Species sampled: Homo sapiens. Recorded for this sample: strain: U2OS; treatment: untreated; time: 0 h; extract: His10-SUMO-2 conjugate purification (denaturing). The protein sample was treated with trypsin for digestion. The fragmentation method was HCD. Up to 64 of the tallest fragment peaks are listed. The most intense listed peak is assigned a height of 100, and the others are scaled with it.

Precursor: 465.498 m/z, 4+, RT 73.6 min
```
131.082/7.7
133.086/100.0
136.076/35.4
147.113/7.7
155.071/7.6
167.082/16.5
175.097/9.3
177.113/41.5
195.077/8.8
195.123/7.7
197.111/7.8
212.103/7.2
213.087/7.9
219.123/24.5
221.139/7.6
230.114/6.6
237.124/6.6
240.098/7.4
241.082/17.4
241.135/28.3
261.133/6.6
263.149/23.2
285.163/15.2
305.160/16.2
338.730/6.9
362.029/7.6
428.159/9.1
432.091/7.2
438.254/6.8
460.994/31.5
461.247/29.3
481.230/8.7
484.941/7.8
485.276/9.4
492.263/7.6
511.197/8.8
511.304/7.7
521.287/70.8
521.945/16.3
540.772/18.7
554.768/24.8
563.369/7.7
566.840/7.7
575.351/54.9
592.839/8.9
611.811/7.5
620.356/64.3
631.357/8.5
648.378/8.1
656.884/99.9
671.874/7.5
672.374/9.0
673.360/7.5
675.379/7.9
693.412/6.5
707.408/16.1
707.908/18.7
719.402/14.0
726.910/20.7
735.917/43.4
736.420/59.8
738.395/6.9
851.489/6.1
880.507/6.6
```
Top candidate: QEMGTYLRFIVSRMK 99%
Modifications: none
Chemical formula: C82H135N23O22S2
Theoretical neutral mass: 1857.9593 Da
Share of listed intensity explained: 54%
Bonds covered: 8 of 14
Precursor neutral mass: 1857.963 Da
Marked peaks: y1 = 147.113, y4 = 521.287, y5 = 620.356, y7 = 880.507, y9^2+ = 575.351, y10^2+ = 656.884, y10^3+ = 438.254, y11^2+ = 707.408, y12^2+ = 735.917, y9-NH3^2+ = 566.840, y12-H2O^2+ = 726.910, b2-H2O = 240.098, b2-NH3 = 241.082, b4-H2O = 428.159, b8-H2O^2+ = 481.230, b9-H2O^2+ = 554.768, a2 = 230.114, parent-H2O^4+ = 460.994, Y immonium = 136.076, parent-H2O^4+ M+1 = 461.247, y11^2+ M+1 = 707.908, y12^2+ M+1 = 736.420